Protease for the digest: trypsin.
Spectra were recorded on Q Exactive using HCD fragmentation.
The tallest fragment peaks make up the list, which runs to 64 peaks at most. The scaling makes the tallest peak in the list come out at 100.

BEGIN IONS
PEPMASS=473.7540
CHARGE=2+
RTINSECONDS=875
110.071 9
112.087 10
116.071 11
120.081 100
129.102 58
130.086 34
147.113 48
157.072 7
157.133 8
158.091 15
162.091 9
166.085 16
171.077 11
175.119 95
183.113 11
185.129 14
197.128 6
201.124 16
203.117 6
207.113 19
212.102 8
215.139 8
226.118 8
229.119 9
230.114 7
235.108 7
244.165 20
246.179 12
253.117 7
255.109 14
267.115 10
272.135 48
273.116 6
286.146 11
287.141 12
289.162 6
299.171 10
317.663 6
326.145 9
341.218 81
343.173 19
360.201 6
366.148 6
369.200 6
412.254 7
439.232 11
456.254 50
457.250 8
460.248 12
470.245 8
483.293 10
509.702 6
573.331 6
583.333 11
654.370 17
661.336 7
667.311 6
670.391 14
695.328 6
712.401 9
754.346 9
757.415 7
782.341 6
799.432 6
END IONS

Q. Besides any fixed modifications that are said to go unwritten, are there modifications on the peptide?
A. No reportable modification.

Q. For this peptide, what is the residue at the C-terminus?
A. Lysine, K.

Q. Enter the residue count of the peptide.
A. Residues: 9.

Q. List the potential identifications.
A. FSTQAAPPK [99%]

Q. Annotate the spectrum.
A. 120.08 (imm(F)), 129.10 (y1-H2O), 130.09 (y1-NH3), 147.11 (y1), 207.11 (a2), 235.11 (b2), 244.17 (y2), 341.22 (y3), 412.25 (y4), 483.29 (y5), 712.40 (y7), 799.43 (y8)

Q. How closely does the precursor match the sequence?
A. The m/z calculates to 473.7533, so the error is +1.5 ppm.

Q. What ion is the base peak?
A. The signal at m/z 120.081 is annotated imm(F): the immonium ion of phenylalanine.